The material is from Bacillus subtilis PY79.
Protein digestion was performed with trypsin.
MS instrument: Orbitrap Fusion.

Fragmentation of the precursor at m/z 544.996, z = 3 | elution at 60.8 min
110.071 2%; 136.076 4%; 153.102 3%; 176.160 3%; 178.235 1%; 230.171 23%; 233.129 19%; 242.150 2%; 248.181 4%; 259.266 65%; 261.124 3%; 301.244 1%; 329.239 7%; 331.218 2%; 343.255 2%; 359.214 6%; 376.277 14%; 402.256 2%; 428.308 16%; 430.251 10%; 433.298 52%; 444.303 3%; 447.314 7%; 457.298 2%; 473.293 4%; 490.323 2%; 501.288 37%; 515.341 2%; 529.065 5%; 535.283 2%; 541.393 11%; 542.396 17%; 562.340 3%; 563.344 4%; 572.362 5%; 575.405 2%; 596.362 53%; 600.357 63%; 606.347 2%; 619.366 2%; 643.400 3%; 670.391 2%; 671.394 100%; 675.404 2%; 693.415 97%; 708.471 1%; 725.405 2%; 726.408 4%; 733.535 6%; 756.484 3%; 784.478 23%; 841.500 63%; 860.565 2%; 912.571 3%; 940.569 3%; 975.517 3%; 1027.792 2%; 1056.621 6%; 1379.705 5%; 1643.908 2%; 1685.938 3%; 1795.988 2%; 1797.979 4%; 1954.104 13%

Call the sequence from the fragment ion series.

The precursor's neutral mass is 1631.966 Da, given m/z 544.996 and charge 3+.

y series, read from the C-terminus, starting from water plus a proton (19.018):
y1 376.277: +357.259 = K(+229.16)
y2 433.298: +57.021 = G
y3 596.362: +163.064 = Y
y4 693.415: +97.053 = P
What remains between the final y ion and the whole peptide (MH+)? 939.56 = residues left unassigned

Reading from the N-terminal end, the b series starts at a proton (1.007):
b1 359.214: +358.207 = E with the terminal +229.16
b2 430.251: +71.037 = A
b3 501.288: +71.037 = A
b4 600.357: +99.069 = V
b5 671.394: +71.037 = A
b6 784.478: +113.084 = L/I
b7 841.500: +57.022 = G
b8 940.569: +99.069 = V

For the matched peptide, [+229.1629]-EAAVALGVPYGK[+229.1629], the calculated mass is 1631.965 Da. Caveat: nothing in these steps tells L from I.

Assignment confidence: very strong, 99%
What each peak is: Imm-Y 136.08; intact tag 230.17; int. PY-CO 233.13; int. AAV 242.15; int. PY 261.12; a1 331.22; b1 359.21; y1 376.28; a2 402.26; b2 430.25; y2 433.30; a3 473.29; b3 501.29; a4 572.36; y3 596.36; b4 600.36; a5 643.40; b5 671.39; y4-H2O 675.40; y4 693.42; a6 756.48; b6 784.48; b7 841.50; a8 912.57; b8 940.57